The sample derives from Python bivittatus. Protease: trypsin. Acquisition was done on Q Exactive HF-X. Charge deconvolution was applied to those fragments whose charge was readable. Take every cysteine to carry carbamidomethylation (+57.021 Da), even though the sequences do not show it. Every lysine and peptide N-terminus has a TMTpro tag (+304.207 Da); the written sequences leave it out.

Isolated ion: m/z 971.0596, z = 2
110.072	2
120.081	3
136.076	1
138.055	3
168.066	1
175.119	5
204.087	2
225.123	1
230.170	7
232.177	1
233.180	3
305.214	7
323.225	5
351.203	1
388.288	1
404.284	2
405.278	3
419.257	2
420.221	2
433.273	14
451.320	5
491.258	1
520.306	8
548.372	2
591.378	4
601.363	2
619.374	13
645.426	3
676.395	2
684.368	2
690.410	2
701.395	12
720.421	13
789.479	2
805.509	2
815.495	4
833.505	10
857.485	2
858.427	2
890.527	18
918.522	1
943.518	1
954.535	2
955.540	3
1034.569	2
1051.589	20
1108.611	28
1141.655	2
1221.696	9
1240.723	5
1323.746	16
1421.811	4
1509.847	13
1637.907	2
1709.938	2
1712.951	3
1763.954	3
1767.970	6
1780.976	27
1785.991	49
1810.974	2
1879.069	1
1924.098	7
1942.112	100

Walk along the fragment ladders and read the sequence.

Precursor m/z = 971.0596, charge = 2+, neutral mass = 1940.105 Da.

y-ion series, C-terminus onward, starting at 19.018 (water plus a proton):
y1 175.119: +156.101 = R
y? 420.221: +245.102 = a gap that could be M + N
y? 491.258: +71.037 = A
y? 701.395: +210.137 = a gap that could be L/I + P
y? 857.485: +156.090 = a gap that could be R, or G + V
y? 954.535: +97.050 = P
y? 1051.589: +97.054 = P
y? 1108.611: +57.022 = G
y? 1221.696: +113.085 = L/I
y? 1421.811: +200.115 = a gap that could be L/I + S, or T + V
End of the y ladder to MH+: 519.30 = a gap that could be N + T, or Q + S, after taking off the terminal +304.21

b series, N-terminal residue first, counted from a proton (1.007):
b1 433.273: +432.266 = Q with the terminal +304.21
b2 520.306: +87.033 = S
b3 619.374: +99.068 = V
b4 720.421: +101.047 = T
b5 833.505: +113.084 = L/I
b6 890.527: +57.022 = G
b? 1141.655: +251.128 = an open gap
b? 1240.723: +99.068 = V

Across the two ladders, b 1141.655 to the complement of y 857.485: 57.02 = G

Sequence with mass gaps: QSVTLGPPGV<gap 210.137>A<gap 245.102>R. Leu and Ile weigh the same, so both are written L.

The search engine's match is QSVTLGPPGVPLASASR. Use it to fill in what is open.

The gap of 210.137 is PL, calculated 210.137.
The gap of 245.102 is SAS, calculated 245.101.
The whole peptide comes to 1940.102 Da, against 1940.105 measured.

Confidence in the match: 99%
Marked peaks: 175.12 = y1; 305.21 = whole tag; 351.20 = int. PPGV; 405.28 = a1; 420.22 = y4; 433.27 = b1; 491.26 = y5; 520.31 = b2; 591.38 = a3; 601.36 = b3-H2O; 619.37 = b3; 684.37 = y7-NH3; 701.40 = y7; 720.42 = b4; 805.51 = a5; 815.50 = b5-H2O; 833.51 = b5; 857.49 = y9; 890.53 = b6; 954.54 = y10; 1034.57 = y11-NH3; 1051.59 = y11; 1108.61 = y12; 1141.66 = b9; 1221.70 = y13; 1240.72 = b10; 1421.81 = y15